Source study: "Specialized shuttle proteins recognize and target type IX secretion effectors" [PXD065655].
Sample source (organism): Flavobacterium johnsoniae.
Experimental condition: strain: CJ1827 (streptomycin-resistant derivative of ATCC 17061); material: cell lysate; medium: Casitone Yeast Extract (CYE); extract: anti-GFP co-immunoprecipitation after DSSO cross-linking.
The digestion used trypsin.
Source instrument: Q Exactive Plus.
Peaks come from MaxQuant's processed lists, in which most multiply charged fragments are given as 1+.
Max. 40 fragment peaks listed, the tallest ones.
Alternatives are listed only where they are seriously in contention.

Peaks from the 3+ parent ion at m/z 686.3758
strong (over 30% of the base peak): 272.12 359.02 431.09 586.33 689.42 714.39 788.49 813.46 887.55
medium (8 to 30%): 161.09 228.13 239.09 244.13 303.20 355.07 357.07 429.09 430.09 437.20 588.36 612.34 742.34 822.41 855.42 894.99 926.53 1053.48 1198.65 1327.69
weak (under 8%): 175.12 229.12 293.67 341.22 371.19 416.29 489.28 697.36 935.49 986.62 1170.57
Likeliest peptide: LAGD[Carbamidomethyl]AQELESVVVTTALGVK
Probability: 15%
Not ruled out: LAGDAQE[Carbamidomethyl]LESVVVTTALGVK (10%); [Carbamidomethyl]-LAGDAQELESVVVTTALGVK (10%)
The fragments leave the site open.
Assigned peaks, assuming the first: y3 (303.20), internal ALGV (341.22), internal QEL (371.19), y4 (416.29), y6 (588.36), y7 (689.42), b7 (742.34), y8 (788.49), y16-H2O++ (813.46), b8 (855.42), y9 (887.55), y10 (986.62), b10-H2O (1053.48), b11 (1170.57)